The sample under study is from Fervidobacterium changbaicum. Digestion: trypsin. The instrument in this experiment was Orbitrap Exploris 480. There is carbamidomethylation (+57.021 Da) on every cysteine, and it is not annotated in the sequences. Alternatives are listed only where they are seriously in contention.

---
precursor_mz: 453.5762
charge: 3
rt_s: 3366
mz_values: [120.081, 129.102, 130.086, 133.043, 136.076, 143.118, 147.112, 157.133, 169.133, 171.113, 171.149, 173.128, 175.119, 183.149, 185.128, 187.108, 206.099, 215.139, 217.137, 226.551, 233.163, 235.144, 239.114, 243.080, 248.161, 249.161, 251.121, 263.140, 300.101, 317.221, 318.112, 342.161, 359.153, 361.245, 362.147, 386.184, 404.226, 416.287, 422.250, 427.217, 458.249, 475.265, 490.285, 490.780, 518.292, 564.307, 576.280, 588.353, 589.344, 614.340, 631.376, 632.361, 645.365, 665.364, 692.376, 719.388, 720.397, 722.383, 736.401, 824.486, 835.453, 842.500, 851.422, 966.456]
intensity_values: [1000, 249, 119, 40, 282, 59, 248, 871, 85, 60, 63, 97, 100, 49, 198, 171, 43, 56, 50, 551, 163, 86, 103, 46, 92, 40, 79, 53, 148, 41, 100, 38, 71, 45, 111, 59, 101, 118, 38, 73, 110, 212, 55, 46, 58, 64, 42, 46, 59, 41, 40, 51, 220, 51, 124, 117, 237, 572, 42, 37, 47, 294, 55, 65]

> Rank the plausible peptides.
#1 MFTHPLTDVGIK: 0.99

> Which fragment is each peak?
  120.081 F immonium
  129.102 y1-H2O
  130.086 y1-NH3
  147.112 y1
  251.121 a2
  317.221 y3
  386.184 internal FTH
  416.287 y4
  427.217 internal PLTD
  490.285 y9^2
  614.340 y11^2
  632.361 y6
  824.486 y8-H2O
  842.500 y8

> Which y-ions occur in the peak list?
y1, y3, y4, y6, y8, y9 and y11.

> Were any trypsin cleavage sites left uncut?
None were missed.

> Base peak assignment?
m/z 120.081, ion F immonium, the immonium ion of phenylalanine.